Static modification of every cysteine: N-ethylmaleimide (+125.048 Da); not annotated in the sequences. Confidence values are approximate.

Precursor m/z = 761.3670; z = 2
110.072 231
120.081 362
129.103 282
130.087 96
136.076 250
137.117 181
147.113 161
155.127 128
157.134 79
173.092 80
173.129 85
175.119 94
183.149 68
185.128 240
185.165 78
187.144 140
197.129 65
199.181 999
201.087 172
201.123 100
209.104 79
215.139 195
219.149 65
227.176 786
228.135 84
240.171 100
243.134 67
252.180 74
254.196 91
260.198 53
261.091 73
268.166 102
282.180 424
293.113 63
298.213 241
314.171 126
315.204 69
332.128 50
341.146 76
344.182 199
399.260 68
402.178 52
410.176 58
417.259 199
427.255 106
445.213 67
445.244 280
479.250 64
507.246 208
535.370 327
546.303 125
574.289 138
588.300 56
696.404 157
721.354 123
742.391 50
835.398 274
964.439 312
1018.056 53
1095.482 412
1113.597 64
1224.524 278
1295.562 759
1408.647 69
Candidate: ILAEMENFEYPR(+10.01)
Reliability: high
Cleavages seen: 11 of 11
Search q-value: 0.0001
Organism: Drosophila melanogaster
Observed mass: 1520.719 Da
Interpreted peaks: y1 (185.13) | y2 (282.18) | y3 (445.24) | y4 (574.29) | y5 (721.35) | y6 (835.40) | y7 (964.44) | y8 (1095.48) | y9 (1224.52) | y10 (1295.56) | y11 (1408.65) | b2 (227.18) | b3 (298.21) | b4 (427.26) | a2 (199.18) | a4 (399.26) | AE-CO internal (173.09) | AE internal (201.09) | EM internal (261.09) | EY internal (293.11) | LAE internal (314.17) | AEM internal (332.13) | LAEM internal (445.21) | imm. F (120.08) | imm. Y (136.08)

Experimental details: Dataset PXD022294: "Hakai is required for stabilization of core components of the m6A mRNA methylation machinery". Derived from Drosophila melanogaster. Protein cleavage by trypsin. Fragmentation was carried out by HCD, with Q Exactive Plus as the instrument.